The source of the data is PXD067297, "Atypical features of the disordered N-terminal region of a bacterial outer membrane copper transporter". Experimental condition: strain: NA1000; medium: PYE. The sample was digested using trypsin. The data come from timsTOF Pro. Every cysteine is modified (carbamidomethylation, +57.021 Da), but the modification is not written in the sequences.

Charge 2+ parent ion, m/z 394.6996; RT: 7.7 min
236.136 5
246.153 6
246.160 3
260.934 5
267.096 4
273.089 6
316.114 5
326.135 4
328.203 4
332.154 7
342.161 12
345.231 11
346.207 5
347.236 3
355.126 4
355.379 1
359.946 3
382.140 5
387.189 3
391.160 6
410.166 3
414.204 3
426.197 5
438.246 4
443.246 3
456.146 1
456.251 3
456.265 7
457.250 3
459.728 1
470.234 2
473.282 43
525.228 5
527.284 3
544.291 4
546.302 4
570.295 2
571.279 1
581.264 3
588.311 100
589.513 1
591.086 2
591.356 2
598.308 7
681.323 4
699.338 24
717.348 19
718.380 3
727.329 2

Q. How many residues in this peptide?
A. 7 residues long.

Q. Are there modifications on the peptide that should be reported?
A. None to report.

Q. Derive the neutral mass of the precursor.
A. The expression (m/z − 1.00728) × 2 evaluates to 787.385 Da.

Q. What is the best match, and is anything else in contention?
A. AEDQVAR (95%)

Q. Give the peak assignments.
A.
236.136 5 unassigned
246.153 6 y2
246.160 3 unassigned
260.934 5 unassigned
267.096 4 unassigned
273.089 6 unassigned
316.114 5 b3
326.135 4 unassigned
328.203 4 y3-NH3
332.154 7 unassigned
342.161 12 unassigned
345.231 11 unassigned
346.207 5 unassigned
347.236 3 unassigned
355.126 4 unassigned
355.379 1 unassigned
359.946 3 unassigned
382.140 5 unassigned
387.189 3 unassigned
391.160 6 unassigned
410.166 3 unassigned
414.204 3 unassigned
426.197 5 unassigned
438.246 4 unassigned
443.246 3 unassigned
456.146 1 unassigned
456.251 3 y4-NH3
456.265 7 unassigned
457.250 3 unassigned
459.728 1 unassigned
470.234 2 unassigned
473.282 43 y4
525.228 5 b5-H2O
527.284 3 unassigned
544.291 4 unassigned
546.302 4 unassigned
570.295 2 y5-H2O
571.279 1 y5-NH3
581.264 3 unassigned
588.311 100 y5
589.513 1 unassigned
591.086 2 unassigned
591.356 2 unassigned
598.308 7 unassigned
681.323 4 unassigned
699.338 24 y6-H2O
717.348 19 y6
718.380 3 unassigned
727.329 2 unassigned

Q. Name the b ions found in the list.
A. b3.